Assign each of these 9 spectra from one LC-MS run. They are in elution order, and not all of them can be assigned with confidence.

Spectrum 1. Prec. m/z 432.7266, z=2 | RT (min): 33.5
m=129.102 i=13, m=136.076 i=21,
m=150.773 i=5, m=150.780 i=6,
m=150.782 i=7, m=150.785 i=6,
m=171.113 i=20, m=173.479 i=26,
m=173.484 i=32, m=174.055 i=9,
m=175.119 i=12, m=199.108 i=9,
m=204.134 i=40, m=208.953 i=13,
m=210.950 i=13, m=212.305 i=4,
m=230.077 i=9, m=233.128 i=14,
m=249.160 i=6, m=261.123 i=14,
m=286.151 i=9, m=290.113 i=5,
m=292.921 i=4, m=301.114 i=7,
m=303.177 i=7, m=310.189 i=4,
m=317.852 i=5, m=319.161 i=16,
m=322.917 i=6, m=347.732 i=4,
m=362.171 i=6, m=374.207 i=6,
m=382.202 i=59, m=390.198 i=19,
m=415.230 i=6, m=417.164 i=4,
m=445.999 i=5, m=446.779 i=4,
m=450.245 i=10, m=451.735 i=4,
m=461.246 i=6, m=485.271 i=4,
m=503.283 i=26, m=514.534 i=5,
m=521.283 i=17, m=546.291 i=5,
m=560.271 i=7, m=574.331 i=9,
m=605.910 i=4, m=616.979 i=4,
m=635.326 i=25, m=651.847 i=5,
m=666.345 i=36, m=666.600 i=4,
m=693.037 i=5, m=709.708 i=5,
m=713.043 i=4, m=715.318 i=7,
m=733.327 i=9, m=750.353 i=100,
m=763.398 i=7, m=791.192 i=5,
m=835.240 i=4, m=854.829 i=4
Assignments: -
Proposed sequence: none found
Measured neutral mass: 863.439 Da

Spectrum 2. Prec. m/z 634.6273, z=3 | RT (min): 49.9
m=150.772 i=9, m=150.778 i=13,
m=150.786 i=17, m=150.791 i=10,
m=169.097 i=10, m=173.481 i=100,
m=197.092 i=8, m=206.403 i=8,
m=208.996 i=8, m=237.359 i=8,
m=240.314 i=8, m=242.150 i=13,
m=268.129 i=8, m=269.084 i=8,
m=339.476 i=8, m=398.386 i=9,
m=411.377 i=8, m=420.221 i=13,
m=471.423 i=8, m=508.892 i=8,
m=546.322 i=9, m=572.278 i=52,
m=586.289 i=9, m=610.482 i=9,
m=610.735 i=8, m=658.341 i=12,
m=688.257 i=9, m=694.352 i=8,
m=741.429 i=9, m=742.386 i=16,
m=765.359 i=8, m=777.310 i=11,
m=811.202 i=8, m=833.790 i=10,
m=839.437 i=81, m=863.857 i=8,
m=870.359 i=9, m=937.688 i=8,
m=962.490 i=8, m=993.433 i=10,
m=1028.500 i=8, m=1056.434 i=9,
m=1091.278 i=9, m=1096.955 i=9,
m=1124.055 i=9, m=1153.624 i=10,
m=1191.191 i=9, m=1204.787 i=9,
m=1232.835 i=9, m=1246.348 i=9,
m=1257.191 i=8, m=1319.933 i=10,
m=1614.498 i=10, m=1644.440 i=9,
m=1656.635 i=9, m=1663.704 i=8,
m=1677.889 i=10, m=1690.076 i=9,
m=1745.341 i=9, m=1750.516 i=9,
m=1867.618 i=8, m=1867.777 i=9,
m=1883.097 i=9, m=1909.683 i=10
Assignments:
m/z 197.092: b2-18
m/z 268.129: b3-18
m/z 420.221: y8^2+
m/z 572.278: y5
m/z 688.257: b7-18
m/z 742.386: y7
m/z 777.310: b8
m/z 839.437: y8
Proposed sequence: [Acetyl]-ATAM[Oxidation]DTGAGASAPAVPQGDR
Reliability: 0.60
Alternatives: another sequence or form, probability 0.40
Measured neutral mass: 1900.860 Da

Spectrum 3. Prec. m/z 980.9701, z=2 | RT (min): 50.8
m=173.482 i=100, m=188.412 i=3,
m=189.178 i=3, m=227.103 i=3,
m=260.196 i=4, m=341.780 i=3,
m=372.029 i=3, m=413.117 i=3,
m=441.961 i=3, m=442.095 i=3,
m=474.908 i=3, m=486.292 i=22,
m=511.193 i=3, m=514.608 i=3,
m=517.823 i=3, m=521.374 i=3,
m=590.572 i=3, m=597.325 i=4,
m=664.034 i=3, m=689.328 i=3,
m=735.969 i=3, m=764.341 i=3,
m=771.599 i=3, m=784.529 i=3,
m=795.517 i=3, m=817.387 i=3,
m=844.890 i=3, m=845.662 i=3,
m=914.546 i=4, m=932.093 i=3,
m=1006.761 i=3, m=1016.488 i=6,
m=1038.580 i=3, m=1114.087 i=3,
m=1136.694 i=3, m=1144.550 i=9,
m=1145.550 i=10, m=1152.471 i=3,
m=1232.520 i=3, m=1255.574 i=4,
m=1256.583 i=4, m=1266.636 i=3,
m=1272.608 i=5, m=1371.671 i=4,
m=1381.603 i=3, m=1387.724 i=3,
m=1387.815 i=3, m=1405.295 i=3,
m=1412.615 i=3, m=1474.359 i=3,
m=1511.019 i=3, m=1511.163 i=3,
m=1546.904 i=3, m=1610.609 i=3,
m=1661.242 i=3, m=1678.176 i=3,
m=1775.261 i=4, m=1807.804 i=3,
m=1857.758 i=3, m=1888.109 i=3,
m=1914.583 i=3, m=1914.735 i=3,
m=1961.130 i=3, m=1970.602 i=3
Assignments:
m/z 260.196: y2
m/z 486.292: y4
m/z 597.325: y5-17
m/z 689.328: b7
m/z 817.387: b8
m/z 1016.488: y9
m/z 1144.550: y11
m/z 1145.550: y11 M+1
m/z 1255.574: y12-17
m/z 1256.583: y12-17 M+1
m/z 1272.608: y12
m/z 1371.671: y13
Proposed sequence: LASC[Carbamidomethyl]SAVQGAGSEEQPEIK
Reliability: 0.90
Calculated mass: 1959.9208 Da; Mass error: +2.5 ppm; Bond coverage: 6 of 18; Species: Chlamydomonas reinhardtii; Measured neutral mass: 1959.926 Da

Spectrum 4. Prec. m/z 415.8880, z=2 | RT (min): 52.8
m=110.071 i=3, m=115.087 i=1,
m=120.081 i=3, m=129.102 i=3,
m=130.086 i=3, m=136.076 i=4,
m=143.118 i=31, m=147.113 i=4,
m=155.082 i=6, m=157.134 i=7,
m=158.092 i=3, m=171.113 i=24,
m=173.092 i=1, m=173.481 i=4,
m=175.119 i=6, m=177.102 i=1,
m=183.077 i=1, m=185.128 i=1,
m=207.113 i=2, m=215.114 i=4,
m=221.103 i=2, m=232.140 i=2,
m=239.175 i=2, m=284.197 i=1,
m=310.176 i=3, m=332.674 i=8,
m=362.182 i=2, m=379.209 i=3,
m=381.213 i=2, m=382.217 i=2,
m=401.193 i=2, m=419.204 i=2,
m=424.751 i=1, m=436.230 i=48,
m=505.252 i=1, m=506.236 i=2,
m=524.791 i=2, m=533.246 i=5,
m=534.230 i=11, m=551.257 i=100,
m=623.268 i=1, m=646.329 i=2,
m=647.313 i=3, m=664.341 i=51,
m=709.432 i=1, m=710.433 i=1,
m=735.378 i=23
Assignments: -
Proposed sequence: unidentified
Measured neutral mass: 829.761 Da

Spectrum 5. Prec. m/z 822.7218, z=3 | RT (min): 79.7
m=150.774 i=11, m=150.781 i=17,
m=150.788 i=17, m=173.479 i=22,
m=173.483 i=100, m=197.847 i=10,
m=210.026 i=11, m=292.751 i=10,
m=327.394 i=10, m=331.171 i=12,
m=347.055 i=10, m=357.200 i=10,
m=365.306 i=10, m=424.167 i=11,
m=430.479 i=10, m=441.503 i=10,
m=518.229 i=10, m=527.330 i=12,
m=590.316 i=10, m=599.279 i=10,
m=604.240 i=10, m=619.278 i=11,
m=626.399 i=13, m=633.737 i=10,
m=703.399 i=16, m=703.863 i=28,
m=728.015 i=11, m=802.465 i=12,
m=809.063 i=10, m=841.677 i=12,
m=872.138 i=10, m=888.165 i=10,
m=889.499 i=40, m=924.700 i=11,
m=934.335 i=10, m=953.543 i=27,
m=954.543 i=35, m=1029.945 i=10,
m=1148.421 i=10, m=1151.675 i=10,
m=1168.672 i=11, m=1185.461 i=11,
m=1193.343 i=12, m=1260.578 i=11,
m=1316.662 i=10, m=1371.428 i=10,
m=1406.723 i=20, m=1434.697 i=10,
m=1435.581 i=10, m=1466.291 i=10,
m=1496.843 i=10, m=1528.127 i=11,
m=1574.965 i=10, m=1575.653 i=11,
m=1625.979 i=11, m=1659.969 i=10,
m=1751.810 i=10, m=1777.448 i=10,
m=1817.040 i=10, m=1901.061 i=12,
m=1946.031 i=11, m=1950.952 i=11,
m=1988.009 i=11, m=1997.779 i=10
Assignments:
m/z 590.316: y6
m/z 604.240: b6
m/z 703.399: y7
m/z 703.863: y14^2+
m/z 802.465: y8
m/z 889.499: y9
m/z 1406.723: y14
Proposed sequence: GESMQAAADAQPSSM[Oxidation]VSVIGLDSAK
Reliability: 0.90
Calculated mass: 2465.1414 Da; Mass error: +0.9 ppm; Bond coverage: 6 of 24; Species: Chlamydomonas reinhardtii; Measured neutral mass: 2465.144 Da

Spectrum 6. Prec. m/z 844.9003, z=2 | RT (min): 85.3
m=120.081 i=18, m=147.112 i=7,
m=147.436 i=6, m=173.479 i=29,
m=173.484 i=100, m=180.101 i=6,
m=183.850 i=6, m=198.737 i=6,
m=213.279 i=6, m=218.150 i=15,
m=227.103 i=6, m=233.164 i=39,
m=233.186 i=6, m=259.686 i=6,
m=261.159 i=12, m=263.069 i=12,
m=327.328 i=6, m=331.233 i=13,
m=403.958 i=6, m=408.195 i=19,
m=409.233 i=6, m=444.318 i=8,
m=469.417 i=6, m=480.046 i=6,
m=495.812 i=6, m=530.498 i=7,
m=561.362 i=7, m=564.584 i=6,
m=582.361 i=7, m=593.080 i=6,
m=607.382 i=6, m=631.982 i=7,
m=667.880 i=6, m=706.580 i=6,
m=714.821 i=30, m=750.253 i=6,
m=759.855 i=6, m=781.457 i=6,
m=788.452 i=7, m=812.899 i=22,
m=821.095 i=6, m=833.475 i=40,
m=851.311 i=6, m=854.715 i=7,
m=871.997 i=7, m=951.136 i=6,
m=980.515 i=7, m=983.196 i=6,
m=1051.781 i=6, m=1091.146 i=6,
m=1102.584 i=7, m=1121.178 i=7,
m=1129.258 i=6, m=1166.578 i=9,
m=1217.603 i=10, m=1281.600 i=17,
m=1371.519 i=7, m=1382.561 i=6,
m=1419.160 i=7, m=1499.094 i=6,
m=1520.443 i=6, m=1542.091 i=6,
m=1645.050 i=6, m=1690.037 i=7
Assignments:
m/z 120.081: F immonium
m/z 147.112: y1
m/z 218.150: y2
m/z 233.164: a2
m/z 261.159: b2
m/z 331.233: y3
m/z 408.195: b3
m/z 444.318: y4
m/z 607.382: y5
m/z 714.821: y12^2+
m/z 812.899: precursor-64^2+
m/z 833.475: y7
m/z 980.515: y8
m/z 1102.584: y10-64
m/z 1166.578: y10
m/z 1217.603: y11-64
m/z 1281.600: y11
Proposed sequence: FIM[Oxidation]DGEM[Oxidation]PEYLLAK
Reliability: 0.99
Calculated mass: 1687.7837 Da; Mass error: +1.4 ppm; Bond coverage: 10 of 13; Species: Chlamydomonas reinhardtii; Measured neutral mass: 1687.786 Da

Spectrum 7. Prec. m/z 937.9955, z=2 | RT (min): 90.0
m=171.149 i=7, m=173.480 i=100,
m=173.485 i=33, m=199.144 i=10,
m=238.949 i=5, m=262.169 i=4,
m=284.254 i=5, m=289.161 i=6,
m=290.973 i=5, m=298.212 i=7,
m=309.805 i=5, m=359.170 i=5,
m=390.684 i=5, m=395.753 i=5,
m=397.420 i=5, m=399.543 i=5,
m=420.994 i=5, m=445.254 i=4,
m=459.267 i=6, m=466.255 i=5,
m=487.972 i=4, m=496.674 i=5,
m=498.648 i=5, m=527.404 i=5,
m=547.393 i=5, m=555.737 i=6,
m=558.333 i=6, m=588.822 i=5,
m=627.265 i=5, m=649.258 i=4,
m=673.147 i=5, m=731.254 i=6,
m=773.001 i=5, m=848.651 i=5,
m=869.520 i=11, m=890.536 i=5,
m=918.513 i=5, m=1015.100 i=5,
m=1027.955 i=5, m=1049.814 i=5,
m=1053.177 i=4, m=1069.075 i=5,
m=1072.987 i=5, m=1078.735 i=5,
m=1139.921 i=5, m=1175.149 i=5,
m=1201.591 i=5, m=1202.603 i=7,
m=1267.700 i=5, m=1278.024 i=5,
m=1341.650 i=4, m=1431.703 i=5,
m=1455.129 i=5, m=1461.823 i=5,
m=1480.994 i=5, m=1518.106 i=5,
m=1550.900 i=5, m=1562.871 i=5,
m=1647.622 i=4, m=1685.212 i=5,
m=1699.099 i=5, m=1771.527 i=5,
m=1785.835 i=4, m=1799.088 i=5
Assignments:
m/z 171.149: a2
m/z 199.144: b2
m/z 289.161: y3
m/z 298.212: b3
m/z 459.267: y5
m/z 558.333: y6
m/z 869.520: y9
m/z 1201.591: y12
m/z 1202.603: y12 M+1
Proposed sequence: VVVFTQGC[Carbamidomethyl]DPTIVAVGGR
Reliability: 0.90
Calculated mass: 1873.9720 Da; Mass error: +2.4 ppm; Bond coverage: 7 of 17; Species: Chlamydomonas reinhardtii; Measured neutral mass: 1873.976 Da

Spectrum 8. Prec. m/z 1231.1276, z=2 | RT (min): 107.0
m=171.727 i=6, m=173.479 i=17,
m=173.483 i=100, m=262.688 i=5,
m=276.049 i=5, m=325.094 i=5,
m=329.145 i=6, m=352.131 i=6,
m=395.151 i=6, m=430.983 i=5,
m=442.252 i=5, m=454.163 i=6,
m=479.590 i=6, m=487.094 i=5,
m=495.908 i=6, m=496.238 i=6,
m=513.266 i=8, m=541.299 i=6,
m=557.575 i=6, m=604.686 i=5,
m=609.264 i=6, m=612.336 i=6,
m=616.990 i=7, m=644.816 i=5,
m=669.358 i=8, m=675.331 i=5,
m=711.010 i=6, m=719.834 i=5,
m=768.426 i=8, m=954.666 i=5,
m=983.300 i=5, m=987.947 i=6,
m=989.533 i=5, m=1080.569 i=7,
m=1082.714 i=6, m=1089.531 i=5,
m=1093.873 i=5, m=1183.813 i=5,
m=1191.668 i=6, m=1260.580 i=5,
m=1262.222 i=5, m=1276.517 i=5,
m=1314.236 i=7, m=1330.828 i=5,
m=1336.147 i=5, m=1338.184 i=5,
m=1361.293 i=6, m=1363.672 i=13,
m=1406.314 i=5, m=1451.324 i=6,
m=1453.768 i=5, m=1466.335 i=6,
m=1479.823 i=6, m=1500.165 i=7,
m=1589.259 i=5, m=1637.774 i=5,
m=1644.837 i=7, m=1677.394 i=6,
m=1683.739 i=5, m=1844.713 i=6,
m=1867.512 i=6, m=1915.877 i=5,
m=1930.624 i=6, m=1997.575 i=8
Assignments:
m/z 496.238: b5-17
m/z 513.266: b5
m/z 612.336: b6
m/z 669.358: b7
m/z 675.331: y6
m/z 768.426: b8
m/z 1080.569: b12-18
m/z 1363.672: y12
Proposed sequence: AAEQLVGVGSSVPETFLTNDDLAK
Reliability: 0.90
Calculated mass: 2460.2384 Da; Mass error: +0.9 ppm; Bond coverage: 6 of 23; Species: Chlamydomonas reinhardtii; Measured neutral mass: 2460.241 Da

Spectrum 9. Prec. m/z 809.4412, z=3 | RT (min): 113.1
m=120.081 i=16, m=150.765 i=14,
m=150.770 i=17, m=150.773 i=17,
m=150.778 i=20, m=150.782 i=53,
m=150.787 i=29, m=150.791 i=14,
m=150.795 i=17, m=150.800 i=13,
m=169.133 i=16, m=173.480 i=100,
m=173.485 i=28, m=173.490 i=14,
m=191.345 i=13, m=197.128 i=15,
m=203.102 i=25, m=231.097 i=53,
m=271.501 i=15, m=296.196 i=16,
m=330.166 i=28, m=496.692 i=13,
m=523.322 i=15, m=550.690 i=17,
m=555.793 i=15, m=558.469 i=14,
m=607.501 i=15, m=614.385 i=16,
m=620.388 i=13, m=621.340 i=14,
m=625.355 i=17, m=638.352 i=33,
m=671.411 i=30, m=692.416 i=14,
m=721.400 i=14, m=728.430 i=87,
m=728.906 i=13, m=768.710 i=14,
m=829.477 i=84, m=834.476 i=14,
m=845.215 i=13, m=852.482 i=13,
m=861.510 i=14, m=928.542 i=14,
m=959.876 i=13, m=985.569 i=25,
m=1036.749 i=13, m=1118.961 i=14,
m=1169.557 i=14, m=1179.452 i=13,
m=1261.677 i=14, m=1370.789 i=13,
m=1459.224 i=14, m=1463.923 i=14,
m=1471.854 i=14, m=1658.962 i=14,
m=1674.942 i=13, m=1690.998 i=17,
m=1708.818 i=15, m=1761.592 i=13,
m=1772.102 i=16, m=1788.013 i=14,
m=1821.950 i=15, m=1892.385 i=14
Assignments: -
Proposed sequence: not identified
Measured neutral mass: 2425.302 Da
A peptide near this m/z would explain some peaks: TEVPVVQVDPVFEGVTGGPGSLIK [z=3] - b2 231.097, b3 330.166, y6 614.385, b6 625.355, y7 671.411, y8 728.430, y9 829.477, b8 852.482, y10 928.542, y11 985.569, y13 1261.677

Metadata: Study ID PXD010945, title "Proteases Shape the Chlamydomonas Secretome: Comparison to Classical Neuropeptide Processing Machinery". Biological source: Chlamydomonas reinhardtii. Experimental condition: material: soluble secretome of mating gametes; extract: SDS-PAGE gel slice, tryptic digest. Cleavage enzyme: trypsin. Acquired on Orbitrap Fusion with HCD.